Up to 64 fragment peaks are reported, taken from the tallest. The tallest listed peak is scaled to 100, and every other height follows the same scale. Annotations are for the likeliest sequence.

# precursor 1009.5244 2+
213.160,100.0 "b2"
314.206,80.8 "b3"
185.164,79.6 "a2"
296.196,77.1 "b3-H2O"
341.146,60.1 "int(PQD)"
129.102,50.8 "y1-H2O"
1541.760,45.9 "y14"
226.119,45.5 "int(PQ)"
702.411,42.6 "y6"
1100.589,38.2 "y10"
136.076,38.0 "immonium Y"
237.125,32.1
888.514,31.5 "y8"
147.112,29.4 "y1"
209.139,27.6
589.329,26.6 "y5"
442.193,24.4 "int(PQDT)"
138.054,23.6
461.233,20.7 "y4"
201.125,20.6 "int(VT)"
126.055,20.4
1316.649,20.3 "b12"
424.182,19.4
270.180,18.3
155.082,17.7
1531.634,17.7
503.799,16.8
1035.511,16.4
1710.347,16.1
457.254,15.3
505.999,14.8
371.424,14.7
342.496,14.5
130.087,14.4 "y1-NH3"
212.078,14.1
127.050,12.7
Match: LVTYPQDTPDSVIKDAQK (confidence 0.99)
Mods: none
Share of listed intensity explained: 73%
Bonds covered: 9 of 17
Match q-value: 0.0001
Cleavage: one end was not made by the enzyme
Stretches of unproven order: L1-V2, P5-T8, P9-D10, S11-V12, D15-Q17

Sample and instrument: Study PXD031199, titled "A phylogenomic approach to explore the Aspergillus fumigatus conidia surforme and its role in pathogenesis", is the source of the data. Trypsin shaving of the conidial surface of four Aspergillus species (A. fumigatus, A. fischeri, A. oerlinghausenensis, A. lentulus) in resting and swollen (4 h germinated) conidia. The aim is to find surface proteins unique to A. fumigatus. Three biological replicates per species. The sample: material: conidial surface peptides (trypsin shaving); medium: potato dextrose agar. Proteolytic enzyme: trypsin. MS/MS acquired on Q Exactive HF.